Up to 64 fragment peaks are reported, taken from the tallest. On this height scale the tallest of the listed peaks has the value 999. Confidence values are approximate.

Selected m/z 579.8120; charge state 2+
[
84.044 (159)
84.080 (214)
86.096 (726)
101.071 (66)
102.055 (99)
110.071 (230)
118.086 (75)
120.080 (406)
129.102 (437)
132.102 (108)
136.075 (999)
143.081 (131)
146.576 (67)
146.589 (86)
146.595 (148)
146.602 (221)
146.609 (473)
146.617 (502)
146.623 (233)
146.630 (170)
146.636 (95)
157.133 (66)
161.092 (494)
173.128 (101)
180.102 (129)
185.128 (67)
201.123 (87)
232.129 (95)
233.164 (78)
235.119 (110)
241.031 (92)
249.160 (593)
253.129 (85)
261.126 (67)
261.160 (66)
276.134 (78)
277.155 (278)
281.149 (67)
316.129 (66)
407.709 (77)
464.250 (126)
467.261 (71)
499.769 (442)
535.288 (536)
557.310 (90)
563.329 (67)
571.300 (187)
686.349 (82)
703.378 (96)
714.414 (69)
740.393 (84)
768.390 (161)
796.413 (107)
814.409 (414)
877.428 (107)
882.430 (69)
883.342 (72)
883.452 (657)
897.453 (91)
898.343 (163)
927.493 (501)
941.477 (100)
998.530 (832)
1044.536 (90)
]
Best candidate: KLWEEQLAAA (0.99)
Mods: none; Mass error: +1.2 ppm; Bond coverage: 6 of 9; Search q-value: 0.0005; Precursor neutral mass: 1157.609 Da
Peak annotations: {"161.09": "y2", "232.13": "y3", "557.31": "b4", "686.35": "b5", "814.41": "b6", "407.71": "b6++", "927.49": "b7", "464.25": "b7++", "998.53": "b8", "499.77": "b8++", "535.29": "b9++", "143.08": "y2-H2O", "571.30": "p-NH3++", "84.04": "imm. E-H2O", "84.08": "imm. K-NH3", "86.10": "imm. L/I", "101.07": "imm. Q", "102.06": "imm. E"}

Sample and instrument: The origin of the sample is Homo sapiens. The sample: run type: fraction series; strain: SK-N-MC expressing HLA-A*02:01; material: cells; health: Ewing sarcoma; treatment: interferon gamma; dose: 100 IU/mL; time: 24 h; extract: HLA class I peptides (bb7.2 immunoprecipitation); fraction: 10. The analysis was done without digesting the sample with a protease. Peptides were fragmented with HCD and the spectra were recorded on Orbitrap Fusion.